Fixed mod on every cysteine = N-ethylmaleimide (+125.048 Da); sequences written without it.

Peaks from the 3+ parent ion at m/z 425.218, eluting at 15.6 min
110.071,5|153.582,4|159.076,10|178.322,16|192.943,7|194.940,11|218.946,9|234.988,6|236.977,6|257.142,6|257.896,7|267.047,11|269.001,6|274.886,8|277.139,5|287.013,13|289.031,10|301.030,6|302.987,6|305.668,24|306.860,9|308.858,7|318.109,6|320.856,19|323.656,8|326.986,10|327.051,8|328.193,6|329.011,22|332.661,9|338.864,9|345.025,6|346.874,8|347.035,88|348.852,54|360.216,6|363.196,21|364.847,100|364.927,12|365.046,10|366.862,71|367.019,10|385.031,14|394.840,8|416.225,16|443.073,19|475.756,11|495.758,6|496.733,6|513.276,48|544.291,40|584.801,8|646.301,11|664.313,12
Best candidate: DAHRPSPPSGPR
Estimated probability: 90%
Formula: C53H84N20O17
Intensity explained: 25%
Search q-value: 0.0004
Measured neutral mass: 1272.632 Da
Order not fixed by the main ion series: D1-A2, R4-S6, S9-R12
Ion assignments: imm H at 110.071, a2 at 159.076, y5(2+) at 257.142, y6(2+) at 305.668, b6-H2O(2+) at 323.656, b6(2+) at 332.661, y10(3+) at 363.196, y4 at 416.225, y9(2+) at 475.756, y5 at 513.276, y10(2+) at 544.291, b6-H2O at 646.301, b6 at 664.313

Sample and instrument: The study's record names Yarrowia lipolytica and Rhodotorula toruloides. Recorded for this sample: strain: IFO0880; material: cells; method: label-free data-dependent acquisition, Orbitrap Fusion Lumos. Enzyme used for proteolysis: trypsin. Peptide fragmentation: HCD.